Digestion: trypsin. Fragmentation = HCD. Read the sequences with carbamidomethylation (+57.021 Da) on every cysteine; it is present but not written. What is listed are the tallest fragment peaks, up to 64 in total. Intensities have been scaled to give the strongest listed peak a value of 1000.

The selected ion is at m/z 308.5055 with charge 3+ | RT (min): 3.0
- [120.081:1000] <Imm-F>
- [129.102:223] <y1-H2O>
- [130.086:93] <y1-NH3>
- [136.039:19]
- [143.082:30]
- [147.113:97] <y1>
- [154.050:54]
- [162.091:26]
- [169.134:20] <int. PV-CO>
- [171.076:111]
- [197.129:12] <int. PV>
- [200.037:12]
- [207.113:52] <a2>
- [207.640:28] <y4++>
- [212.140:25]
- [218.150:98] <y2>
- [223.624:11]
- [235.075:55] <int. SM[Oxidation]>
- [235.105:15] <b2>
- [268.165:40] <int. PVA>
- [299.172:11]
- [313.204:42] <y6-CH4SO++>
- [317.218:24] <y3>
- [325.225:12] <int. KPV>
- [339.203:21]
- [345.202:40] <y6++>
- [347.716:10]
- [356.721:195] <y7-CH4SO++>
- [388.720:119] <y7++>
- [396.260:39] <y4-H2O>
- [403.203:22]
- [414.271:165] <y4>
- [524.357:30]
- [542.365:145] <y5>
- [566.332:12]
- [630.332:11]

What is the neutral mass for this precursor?
Neutral mass: 922.495 Da; formula: (m/z − 1.00728) × 3.

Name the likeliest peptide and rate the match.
{"FSM[Oxidation]KPVAK": 0.99}

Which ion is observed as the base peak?
m/z 120.081 is labelled Imm-F, which refers to the immonium ion of phenylalanine.

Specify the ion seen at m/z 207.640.
For m/z 207.640, the assignment is y4++: the last 4 residues (PVAK), charge 2+.

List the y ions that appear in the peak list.
y1, y2, y3, y4, y5, y6 and y7.